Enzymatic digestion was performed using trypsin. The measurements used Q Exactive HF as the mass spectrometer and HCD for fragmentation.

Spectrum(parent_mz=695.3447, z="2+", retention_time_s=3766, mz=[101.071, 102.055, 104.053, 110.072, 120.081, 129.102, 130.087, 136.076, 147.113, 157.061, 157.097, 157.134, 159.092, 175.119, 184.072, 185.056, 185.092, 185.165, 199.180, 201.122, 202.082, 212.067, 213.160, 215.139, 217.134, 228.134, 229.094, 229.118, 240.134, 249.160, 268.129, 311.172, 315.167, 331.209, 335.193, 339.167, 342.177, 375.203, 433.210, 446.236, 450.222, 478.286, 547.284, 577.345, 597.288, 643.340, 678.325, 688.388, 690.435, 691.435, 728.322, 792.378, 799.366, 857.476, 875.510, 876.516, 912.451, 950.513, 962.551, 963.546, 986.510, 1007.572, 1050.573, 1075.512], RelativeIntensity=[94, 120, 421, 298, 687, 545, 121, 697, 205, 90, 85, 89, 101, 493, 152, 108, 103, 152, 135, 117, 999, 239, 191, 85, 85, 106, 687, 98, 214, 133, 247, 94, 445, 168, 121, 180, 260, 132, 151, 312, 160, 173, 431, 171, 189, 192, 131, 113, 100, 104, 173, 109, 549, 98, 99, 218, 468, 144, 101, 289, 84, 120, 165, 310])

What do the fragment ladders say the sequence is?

The 2+ precursor at m/z 695.3447 corresponds to a neutral mass of 1388.675 Da.

We read the y series from the C-terminus, starting from water plus a proton (19.018):
y1 147.113: +128.095 = K
y3 335.193: +188.080 = possibly G + M, or S + T (order not shown)
y4 450.222: +115.029 = D
y5 597.288: +147.066 = F
y6 728.322: +131.034 = M
y7 799.366: +71.044 = A
y8 912.451: +113.085 = L/I
y9 1075.512: +163.061 = Y
From the final y ion to the whole peptide (MH+): 314.17 = possibly K + W (order not shown)

From a start of one proton (1.007), the b ions read from the N-terminal end:
b2 202.082: +201.075 = possibly N + S (order not shown)
b3 315.167: +113.085 = L/I

Putting the steps together: [gap 201.075]LYLAMFD[gap 188.080]K. This is not a full sequence. Any L could be I.

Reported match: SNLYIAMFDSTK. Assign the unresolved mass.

SN accounts for the 201.075 gap (calc. 201.075).
ST accounts for the 188.080 gap (calc. 188.080).
The whole peptide comes to 1388.665 Da, against 1388.675 measured.

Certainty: fairly high, 90%
Peak labels:
imm M: 104.053
imm F: 120.081
y1-H2O: 129.102
y1-NH3: 130.087
imm Y: 136.076
y1: 147.113
b2-H2O: 184.072
b2-NH3: 185.056
b2: 202.082
int NL: 228.134
b3: 315.167
y3: 335.193
y4: 450.222
y5: 597.288
y6: 728.322
y7: 799.366
y8: 912.451
y9: 1075.512